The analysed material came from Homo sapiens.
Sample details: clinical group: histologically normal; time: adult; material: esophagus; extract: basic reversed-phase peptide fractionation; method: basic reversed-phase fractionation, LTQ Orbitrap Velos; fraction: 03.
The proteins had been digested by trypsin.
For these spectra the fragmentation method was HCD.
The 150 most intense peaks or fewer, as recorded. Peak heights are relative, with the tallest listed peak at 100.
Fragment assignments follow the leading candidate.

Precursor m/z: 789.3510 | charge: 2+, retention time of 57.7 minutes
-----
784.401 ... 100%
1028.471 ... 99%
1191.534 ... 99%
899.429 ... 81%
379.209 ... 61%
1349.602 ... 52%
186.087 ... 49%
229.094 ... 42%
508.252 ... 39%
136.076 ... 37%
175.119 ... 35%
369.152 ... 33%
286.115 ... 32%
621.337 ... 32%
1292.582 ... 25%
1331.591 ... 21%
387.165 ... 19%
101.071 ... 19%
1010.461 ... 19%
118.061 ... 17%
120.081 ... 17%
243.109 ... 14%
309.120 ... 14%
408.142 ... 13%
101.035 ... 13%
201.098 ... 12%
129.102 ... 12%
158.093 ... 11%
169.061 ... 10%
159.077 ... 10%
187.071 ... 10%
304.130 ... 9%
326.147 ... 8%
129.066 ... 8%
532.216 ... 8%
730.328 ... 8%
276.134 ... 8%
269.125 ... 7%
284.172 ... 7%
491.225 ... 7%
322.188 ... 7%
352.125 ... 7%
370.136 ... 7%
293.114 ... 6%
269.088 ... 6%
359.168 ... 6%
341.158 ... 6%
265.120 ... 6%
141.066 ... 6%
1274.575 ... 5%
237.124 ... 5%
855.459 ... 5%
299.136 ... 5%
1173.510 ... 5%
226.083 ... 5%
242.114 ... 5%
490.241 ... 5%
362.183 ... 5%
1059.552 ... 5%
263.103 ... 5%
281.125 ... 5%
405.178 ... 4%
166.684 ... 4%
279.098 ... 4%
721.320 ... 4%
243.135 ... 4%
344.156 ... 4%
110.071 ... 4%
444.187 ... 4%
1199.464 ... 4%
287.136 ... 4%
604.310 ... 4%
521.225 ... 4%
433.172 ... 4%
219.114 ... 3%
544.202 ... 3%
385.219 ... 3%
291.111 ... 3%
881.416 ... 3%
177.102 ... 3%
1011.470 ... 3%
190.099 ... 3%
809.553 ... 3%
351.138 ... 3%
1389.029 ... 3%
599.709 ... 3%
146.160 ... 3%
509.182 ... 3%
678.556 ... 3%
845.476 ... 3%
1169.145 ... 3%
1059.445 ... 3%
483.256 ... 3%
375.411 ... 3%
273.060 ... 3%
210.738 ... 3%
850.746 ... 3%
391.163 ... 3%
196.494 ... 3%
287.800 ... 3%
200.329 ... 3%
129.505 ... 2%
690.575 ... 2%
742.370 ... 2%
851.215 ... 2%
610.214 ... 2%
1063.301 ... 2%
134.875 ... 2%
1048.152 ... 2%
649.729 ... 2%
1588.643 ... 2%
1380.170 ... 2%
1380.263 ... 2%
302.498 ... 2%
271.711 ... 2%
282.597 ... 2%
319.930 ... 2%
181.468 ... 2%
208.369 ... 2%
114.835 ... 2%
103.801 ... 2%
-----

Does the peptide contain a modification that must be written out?
Yep: carbamylation on the N-terminus.

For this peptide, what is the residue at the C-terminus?
It is arginine (R).

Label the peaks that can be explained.
y1 = 175.119; y2 = 322.188; y3 = 379.209; y4 = 508.252; y5 = 621.337; y6 = 784.401; y7 = 899.429; y8 = 1028.471; y9 = 1191.534; y10 = 1292.582; y11 = 1349.602; b1 = 101.035; b2 = 229.094; b3 = 286.115; b4 = 387.165; y1-NH3 = 158.093; y3-NH3 = 362.183; y4-H2O = 490.241; y4-NH3 = 491.225; y5-NH3 = 604.310; y7-H2O = 881.416; y8-H2O = 1010.461; y10-H2O = 1274.575; y11-H2O = 1331.591; y12-H2O++ = 730.328; b3-NH3 = 269.088; b4-H2O = 369.152; b4-NH3 = 370.136; b5-H2O = 532.216; a2 = 201.098; a4 = 359.168; int. GT-H2O = 141.066; int. GT = 159.077; int. EG-H2O = 169.061; int. QG = 186.087; int. EG = 187.071; int. TY-CO = 237.124; int. LE = 243.135; int. TY = 265.120; int. QGT-H2O = 269.125; int. DY = 279.098; int. QGT = 287.136; int. YE = 293.114; int. YED = 408.142; int. EDYL = 521.225; Q immonium = 101.071; F immonium = 120.081; Y immonium = 136.076; y8-H2O iso1 = 1011.470

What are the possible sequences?
[+43.0058]-GQGTYEDYLEGFR
Conf.: high

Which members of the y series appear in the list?
y1, y2, y3, y4, y5, y6, y7, y8, y9, y10 and y11.

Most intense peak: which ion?
That peak, m/z 784.401, is y6: the last 6 residues (YLEGFR), charge 1+.